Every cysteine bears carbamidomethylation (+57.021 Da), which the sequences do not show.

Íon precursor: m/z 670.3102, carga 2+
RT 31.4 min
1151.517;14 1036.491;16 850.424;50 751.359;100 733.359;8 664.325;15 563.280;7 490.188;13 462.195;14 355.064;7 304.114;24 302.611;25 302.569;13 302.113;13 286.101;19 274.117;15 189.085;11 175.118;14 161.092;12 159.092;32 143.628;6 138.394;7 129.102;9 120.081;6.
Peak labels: 175.118 [y1 +R], 563.280 [y5], 664.325 [y6 +T], 751.359 [y7 +S], 850.424 [y8 +V], 1036.491 [y9 +W], 1151.517 [y10 +D], 189.085 [b2 +TS], 304.114 [b3 +D], 490.188 [b4 +W], 733.359 [y7-H2O], 286.101 [b3-H2O], 161.092 [a2], 462.195 [a4], 274.117 [int(DW-CO)], 302.113 [int(DW)], 159.092 [imm(W)]
Likeliest peptide: TSDWVSTTEASR (99%)
Mods: none
Molecular formula: C55H86N16O23
Calculated mass: 1338.6052 Da
Precursor error: +0.5 ppm
Share of listed intensity explained: 84%
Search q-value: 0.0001
Taxon: Aspergillus brasiliensis
Measured neutral mass: 1338.606 Da

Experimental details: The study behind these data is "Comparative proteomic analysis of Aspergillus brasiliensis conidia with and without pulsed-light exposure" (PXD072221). In terms of species, the sample is from Aspergillus brasiliensis CBS 101740. Recorded for this sample: strain: CBS 101740; material: conidia; treatment: untreated control; dose: 0 J/cm2. The peptides come from proteins digested with trypsin. Instrument for these spectra: Q Exactive HF.